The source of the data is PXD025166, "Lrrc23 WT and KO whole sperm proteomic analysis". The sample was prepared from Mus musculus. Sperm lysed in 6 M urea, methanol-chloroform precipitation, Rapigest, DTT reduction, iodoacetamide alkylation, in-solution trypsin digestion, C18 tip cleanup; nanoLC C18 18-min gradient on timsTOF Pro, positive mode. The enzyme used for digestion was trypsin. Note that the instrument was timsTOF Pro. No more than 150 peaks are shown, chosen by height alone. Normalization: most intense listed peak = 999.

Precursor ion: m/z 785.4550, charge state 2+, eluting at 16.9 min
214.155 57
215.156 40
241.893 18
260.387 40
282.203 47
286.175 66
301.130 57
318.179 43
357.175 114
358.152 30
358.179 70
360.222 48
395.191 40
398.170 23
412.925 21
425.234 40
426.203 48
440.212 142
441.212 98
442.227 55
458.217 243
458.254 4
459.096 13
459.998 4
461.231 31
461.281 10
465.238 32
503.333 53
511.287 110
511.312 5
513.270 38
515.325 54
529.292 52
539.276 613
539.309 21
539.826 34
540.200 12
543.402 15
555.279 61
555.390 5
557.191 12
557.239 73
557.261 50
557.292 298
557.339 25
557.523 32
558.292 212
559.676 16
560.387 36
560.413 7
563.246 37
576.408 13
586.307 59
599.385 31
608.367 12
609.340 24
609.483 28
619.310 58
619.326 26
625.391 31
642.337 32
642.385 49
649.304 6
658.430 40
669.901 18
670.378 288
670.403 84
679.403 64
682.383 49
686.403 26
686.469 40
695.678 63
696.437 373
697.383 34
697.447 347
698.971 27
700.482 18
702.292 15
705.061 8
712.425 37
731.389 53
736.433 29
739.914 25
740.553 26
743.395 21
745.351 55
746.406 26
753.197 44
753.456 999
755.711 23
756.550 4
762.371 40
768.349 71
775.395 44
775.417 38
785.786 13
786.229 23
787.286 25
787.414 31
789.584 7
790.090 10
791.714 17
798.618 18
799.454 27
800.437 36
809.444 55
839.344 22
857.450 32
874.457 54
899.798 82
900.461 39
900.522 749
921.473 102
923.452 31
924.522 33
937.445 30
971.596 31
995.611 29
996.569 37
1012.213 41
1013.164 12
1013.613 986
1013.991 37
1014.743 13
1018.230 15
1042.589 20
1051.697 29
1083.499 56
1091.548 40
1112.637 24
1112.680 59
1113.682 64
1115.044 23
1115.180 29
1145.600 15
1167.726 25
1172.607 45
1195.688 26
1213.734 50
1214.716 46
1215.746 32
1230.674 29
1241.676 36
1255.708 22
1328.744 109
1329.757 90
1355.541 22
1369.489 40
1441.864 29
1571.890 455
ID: (cam)-ALDTVLFGPPLLTR
Certainty: probable, 90%
Modifications: carbamidomethylation on the N-terminus; Precursor error: +1.8 ppm; Intensity explained: 54%; Backbone bonds with an ion: 9 of 13; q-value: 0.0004; Source protein: Stromal interaction molecule 1 (Stim1, P70302); Protein's organism: Mus musculus; Order taken from the database: P10-R14
Marked peaks: a2 214.155 | internal-LFG 318.179 | b3 357.175 | b4-H2O 440.212 | b4 458.217 | a5 529.292 | b5-H2O 539.276 | b5 557.292 | b5 13C 558.292 | y5 599.385 | b6 670.378 | y6-NH3 679.403 | y6 696.437 | y13-H2O(2+) 712.425 | y7-NH3 736.433 | y7 753.456 | b8 874.457 | y8 900.522 | y9-H2O 995.611 | y9-NH3 996.569 | y9 1013.613 | y10 1112.680 | y10 13C 1113.682 | y11 1213.734 | y12 1328.744 | y12 13C 1329.757 | y13 1441.864